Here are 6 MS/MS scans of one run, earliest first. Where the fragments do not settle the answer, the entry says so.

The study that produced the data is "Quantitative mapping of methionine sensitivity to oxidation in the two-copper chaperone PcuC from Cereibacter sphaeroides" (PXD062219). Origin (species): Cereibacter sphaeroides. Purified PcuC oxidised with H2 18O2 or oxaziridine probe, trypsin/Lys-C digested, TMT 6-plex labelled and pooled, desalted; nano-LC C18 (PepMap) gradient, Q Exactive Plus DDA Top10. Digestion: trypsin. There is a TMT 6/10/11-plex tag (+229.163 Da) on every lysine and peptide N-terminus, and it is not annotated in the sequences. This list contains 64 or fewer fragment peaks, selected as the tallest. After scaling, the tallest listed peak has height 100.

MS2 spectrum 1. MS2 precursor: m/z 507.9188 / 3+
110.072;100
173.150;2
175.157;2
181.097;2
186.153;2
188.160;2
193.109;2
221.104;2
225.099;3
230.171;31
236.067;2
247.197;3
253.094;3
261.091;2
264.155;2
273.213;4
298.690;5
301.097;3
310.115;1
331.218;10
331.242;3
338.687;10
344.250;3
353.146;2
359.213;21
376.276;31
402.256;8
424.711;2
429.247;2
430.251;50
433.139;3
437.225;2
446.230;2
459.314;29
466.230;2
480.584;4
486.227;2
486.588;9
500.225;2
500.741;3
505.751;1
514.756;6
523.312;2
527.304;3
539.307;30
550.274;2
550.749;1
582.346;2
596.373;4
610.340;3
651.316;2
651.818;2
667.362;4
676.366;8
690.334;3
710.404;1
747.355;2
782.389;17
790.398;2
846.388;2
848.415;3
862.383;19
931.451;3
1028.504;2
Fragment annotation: 110.072 [imm H] | 430.251 [b2] | 230.171 [intact tag] | 376.276 [y1] | 539.307 [y2] | 359.213 [b1] | 782.389 [b6-64] | 331.218 [a1] | 338.687 [y3(2+)] | 486.588 [p-64(3+)] | 402.256 [a2] | 676.366 [y3] | 667.362 [b5-64] | 253.094 [DH internal] | 301.097 [HM[Dioxidation] internal] | 610.340 [b4-64] | 848.415 [y5] | 225.099 [DH-28 internal] | 527.304 [b3] | 931.451 [y6-64] | 846.388 [b6] | 1028.504 [y7-64] | 424.711 [y5(2+)] | 310.115 [GDH internal]
Proposed peptide: EAPM[Oxidation]GDHM[Dioxidation]K
How sure: highly likely, 90%
Competing matches: n/a
Modifications: oxidation on M4 and dioxidation on M8
Error: -1.5 ppm
Protein match: Copper chaperone PCu(A)C (D1114_16400, A0AAX1UHT2)
Stretches of unproven order: G5-D6

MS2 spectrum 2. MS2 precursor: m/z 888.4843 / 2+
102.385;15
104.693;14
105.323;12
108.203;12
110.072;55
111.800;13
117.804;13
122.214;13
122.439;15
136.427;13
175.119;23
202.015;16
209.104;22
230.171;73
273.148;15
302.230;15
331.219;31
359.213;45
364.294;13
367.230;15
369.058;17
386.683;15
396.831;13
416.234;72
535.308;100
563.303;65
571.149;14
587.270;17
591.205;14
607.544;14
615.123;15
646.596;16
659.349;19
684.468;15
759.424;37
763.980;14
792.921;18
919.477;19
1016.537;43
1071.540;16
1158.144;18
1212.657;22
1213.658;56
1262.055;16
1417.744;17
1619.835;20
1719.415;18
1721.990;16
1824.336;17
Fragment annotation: 535.308 [a3] | 230.171 [intact tag] | 416.234 [b2] | 563.303 [b3] | 1213.658 [y12+i] | 110.072 [imm H] | 359.213 [b1] | 1016.537 [y10] | 759.424 [b5] | 331.219 [a1] | 175.119 [y1] | 209.104 [AH internal] | 1212.657 [y12] | 919.477 [y9] | 587.270 [PAHGSH internal]
Proposed peptide: EGFPVPAHGSHALAR picked at isotope +1
How sure: more likely than not, 75%
Competing matches: n/a

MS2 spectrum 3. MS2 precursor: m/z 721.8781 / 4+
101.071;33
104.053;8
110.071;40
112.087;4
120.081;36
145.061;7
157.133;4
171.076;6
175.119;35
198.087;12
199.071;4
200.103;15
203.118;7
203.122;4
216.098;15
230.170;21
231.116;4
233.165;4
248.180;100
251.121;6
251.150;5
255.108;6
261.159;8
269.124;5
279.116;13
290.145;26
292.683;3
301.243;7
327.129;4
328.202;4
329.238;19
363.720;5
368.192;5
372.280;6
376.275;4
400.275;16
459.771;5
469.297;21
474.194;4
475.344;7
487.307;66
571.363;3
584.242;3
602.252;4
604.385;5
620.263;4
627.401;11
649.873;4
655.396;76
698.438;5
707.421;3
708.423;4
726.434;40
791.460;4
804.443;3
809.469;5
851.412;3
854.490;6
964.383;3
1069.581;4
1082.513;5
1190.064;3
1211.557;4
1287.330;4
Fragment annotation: 655.396 [b5] | 487.307 [b3] | 110.071 [imm H] | 726.434 [b6] | 120.081 [imm F] | 101.071 [imm Q] | 469.297 [b3-18] | 230.170 [intact tag] | 329.238 [b1] | 400.275 [b2] | 200.103 [AQ internal] | 216.098 [QS internal] | 279.116 [FM internal] | 198.087 [QS-18 internal] | 627.401 [a5] | 261.159 [IF internal] | 104.053 [imm M] | 301.243 [a1] | 145.061 [SG internal] | 251.121 [FM-28 internal] | 854.490 [b7] | 372.280 [a2] | 698.438 [a6] | 368.192 [PAAQ internal] | 233.165 [IF-28 internal] | 231.116 [MV internal] | 203.122 [MV-28 internal] | 474.194 [SDDR internal] | 112.087 [imm R-17] | 708.423 [b6-18] | 1069.581 [b10]
Proposed peptide: VASPAAQSGAIFMVIENHGASDDRLV
How sure: highly likely, 90%
Competing matches: n/a
Modifications: only the fixed ones
Error: +2.8 ppm
Protein match: Copper chaperone PCu(A)C (D1114_16400, A0AAX1UHT2)
Cleavage: one end was not made by the enzyme
Stretches of unproven order: P4-A5, S8-A10, I11-V26

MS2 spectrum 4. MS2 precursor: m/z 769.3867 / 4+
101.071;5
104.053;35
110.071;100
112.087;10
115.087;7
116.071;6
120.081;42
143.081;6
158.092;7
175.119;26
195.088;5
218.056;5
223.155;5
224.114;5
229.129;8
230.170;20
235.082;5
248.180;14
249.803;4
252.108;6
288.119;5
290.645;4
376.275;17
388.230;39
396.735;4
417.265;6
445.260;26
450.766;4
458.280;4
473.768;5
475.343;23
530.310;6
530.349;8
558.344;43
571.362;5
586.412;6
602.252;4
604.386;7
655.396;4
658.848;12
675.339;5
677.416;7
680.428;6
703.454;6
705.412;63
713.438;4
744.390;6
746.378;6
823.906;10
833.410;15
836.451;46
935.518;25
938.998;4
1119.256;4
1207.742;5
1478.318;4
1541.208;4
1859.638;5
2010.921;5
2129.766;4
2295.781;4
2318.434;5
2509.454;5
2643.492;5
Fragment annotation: 110.071 [imm H] | 705.412 [b5] | 836.451 [b6] | 558.344 [b4] | 120.081 [imm F] | 388.230 [y4] | 104.053 [imm M] | 175.119 [y1] | 445.260 [b3] | 935.518 [b7] | 230.170 [intact tag] | 833.410 [y9] | 658.848 [y13(2+)] | 112.087 [imm R-17] | 823.906 [y17(2+)] | 530.349 [a4] | 229.129 [y2-17] | 115.087 [AA-28 internal] | 158.092 [y1-17] | 677.416 [a5] | 746.378 [y8] | 143.081 [AA internal] | 417.265 [a3] | 252.108 [NH internal] | 675.339 [y7] | 224.114 [NH-28 internal] | 195.088 [HG internal] | 288.119 [ATD internal]
Proposed peptide: SGAIFMVIENHGASDDRLVSAATDAAAR
How sure: highly likely, 90%
Competing matches: n/a
Modifications: only the fixed ones
Error: -9.0 ppm
Protein match: Copper chaperone PCu(A)C (D1114_16400, A0AAX1UHT2)
Cleavage: one end was not made by the enzyme
Stretches of unproven order: S1-A3, I8-H11, G12-D15, D16-V19, A22-D24

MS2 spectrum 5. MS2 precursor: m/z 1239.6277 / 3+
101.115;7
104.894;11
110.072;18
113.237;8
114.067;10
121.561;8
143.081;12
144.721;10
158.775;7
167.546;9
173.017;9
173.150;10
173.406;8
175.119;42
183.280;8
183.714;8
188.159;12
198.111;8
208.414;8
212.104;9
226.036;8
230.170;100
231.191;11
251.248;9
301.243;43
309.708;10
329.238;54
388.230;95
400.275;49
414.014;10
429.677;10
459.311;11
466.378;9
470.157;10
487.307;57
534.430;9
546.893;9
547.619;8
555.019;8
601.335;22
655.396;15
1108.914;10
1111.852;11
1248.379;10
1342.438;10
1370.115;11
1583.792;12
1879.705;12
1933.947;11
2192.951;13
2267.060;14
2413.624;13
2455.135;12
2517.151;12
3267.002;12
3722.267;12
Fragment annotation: 230.170 [intact tag] | 388.230 [y4] | 487.307 [b3] | 329.238 [b1] | 400.275 [b2] | 301.243 [a1] | 175.119 [y1] | 601.335 [y12(2+)] | 110.072 [imm H] | 655.396 [b5] | 143.081 [AA internal] | 459.311 [a3]
Proposed peptide: VASPAAQSGAIFM[Oxidation]VIENHGASDDRLVSAATDAAAR picked at isotope +2
How sure: about even, 50%
Competing matches: VASPAAQSGAIFM[Oxidation]VIEN[Deamidated]HGASDDRLVSAATDAAAR picked at isotope +1 (less likely, 5%)
A deamidated peptide is hard to tell from a heavier isotope of the unmodified one.

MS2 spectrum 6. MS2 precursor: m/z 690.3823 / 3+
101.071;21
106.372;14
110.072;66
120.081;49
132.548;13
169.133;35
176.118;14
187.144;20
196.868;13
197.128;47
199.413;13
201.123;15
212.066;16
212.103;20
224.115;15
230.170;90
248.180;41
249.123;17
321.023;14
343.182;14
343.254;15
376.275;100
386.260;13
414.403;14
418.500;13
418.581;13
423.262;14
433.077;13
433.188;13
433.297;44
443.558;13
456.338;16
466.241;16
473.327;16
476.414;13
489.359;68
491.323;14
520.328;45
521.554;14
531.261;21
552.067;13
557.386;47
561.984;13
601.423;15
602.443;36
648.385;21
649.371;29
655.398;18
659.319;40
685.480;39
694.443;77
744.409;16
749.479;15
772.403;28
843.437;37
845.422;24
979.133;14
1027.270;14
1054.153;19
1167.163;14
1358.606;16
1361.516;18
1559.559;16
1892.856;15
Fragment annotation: 376.275 [y1] | 230.170 [intact tag] | 120.081 [imm F] | 520.328 [y3] | 433.297 [y2] | 649.371 [y4] | 531.261 [b3]
Proposed peptide: EGDEIALTLTFESGK picked at isotope +1
How sure: more likely than not, 65%
Competing matches: n/a